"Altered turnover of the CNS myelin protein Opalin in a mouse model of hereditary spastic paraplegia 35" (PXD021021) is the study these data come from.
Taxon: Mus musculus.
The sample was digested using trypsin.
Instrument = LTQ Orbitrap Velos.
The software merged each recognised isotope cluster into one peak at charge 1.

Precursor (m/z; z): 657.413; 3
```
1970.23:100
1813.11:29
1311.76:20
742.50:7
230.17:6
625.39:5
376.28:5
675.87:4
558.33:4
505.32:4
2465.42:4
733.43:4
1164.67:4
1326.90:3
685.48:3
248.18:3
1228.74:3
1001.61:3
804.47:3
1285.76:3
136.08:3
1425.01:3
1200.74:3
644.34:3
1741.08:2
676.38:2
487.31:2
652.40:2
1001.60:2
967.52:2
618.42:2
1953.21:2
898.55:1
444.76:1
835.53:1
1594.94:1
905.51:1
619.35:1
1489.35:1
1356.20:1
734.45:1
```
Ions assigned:
230.17: tag ion
376.28: y1
558.33: b6 2+
644.34: b4
685.48: y4
742.50: y5
835.53: y11 2+
1001.61: b5
1200.74: a7
1228.74: b7
1285.76: b8
1326.90: y8
1594.94: b11
1970.23: p
Top hit: (+229.16)-AVEDK(+229.16)NIGPLVK(+229.16) (confidence 0.90)
Mods: a TMT 6/10/11-plex tag on the N-terminus, a TMT 6/10/11-plex tag on K5 and a TMT 6/10/11-plex tag on K12
Share of listed intensity explained: 57%
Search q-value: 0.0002
Observed mass: 1969.217 Da
Stretches of unproven order: V2-D4, P9-V11